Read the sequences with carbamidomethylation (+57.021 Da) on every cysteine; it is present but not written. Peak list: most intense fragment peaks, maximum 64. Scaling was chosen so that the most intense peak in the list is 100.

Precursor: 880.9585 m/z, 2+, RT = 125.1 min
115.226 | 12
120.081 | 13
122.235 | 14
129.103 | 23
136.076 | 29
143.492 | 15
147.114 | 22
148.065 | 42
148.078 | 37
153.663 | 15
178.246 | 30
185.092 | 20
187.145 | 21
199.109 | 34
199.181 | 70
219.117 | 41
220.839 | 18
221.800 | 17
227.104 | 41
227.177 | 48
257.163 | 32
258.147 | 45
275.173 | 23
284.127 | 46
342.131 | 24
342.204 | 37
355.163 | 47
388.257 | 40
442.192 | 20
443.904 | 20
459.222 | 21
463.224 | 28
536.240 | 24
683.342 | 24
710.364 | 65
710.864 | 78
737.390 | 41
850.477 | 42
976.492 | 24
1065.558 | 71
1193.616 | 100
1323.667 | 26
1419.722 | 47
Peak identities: 147.114 (y1); 275.173 (y2); 388.257 (y3); 737.390 (y6); 850.477 (y7); 1065.558 (y9); 1193.616 (y11); 1419.722 (y13); 710.364 (y13^2); 227.177 (b2); 342.204 (b3); 129.103 (y1-H2O); 257.163 (y2-H2O); 258.147 (y2-NH3); 199.181 (a2); 199.109 (int PE-CO); 227.104 (int PE); 284.127 (int PEG); 342.131 (int DPE); 355.163 (int PEGA); 442.192 (int PEGAS); 463.224 (int IDAY); 136.076 (immonium Y); 710.864 (y13^2 isotope)
Candidate peptides: {"LLDPEGASQIDAYLQK": 0.99}
Theoretical neutral mass: 1759.8992 Da | Mass error: +1.8 ppm | Explained intensity: 71% | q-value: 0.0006 | Source protein: Zinc finger protein ZPR1 homolog (W03F9.1, O16999) | Residues: 143-158 | Protein's organism: Caenorhabditis elegans | Precursor neutral mass: 1759.902 Da | Residues whose order the peaks leave open: P4-E5, G6-A7, S8-Q9, D11-Y13

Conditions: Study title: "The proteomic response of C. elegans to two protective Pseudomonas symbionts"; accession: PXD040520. The specimen is from Caenorhabditis elegans. The sample: material: whole body; genotype: wild type; treatment: Pseudomonas lurida MYb11; time: 12 h post L4 (young adult); medium: peptone-free medium plates. For digestion, trypsin was used. Run on Orbitrap Fusion Lumos, fragmented with HCD.